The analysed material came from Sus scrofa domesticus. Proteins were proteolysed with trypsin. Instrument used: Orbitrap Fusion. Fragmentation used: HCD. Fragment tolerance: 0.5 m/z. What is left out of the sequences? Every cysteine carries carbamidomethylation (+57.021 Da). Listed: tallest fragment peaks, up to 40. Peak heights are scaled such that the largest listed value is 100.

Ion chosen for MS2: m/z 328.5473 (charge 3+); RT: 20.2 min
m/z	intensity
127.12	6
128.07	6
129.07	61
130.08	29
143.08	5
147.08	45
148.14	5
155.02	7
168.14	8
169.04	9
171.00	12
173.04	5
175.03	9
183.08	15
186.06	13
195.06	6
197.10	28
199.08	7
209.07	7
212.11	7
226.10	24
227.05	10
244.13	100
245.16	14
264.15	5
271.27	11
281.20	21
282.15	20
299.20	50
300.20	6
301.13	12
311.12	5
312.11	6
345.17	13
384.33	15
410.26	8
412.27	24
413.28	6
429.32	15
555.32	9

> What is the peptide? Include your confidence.
- KGLLQVTPK 99%

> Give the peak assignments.
129.07 y_1-H2O, 147.08 y_1, 168.14 b_2-H2O, 169.04 b_2-NH3, 173.04 y_3²⁺, 186.06 b_2, 226.10 y_2-H2O, 244.13 y_2, 281.20 b_3-H2O, 299.20 b_3, 345.17 y_3, 410.26 b_8-H2O²⁺, 412.27 b_4, 413.28 b_4 iso1, 555.32 y_5-NH3

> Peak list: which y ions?
y1, y2 and y3.

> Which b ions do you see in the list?
b2, b3 and b4.

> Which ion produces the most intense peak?
The peak at m/z 244.13 is the ion y_2, which here means the last 2 residues (PK), charge 1+.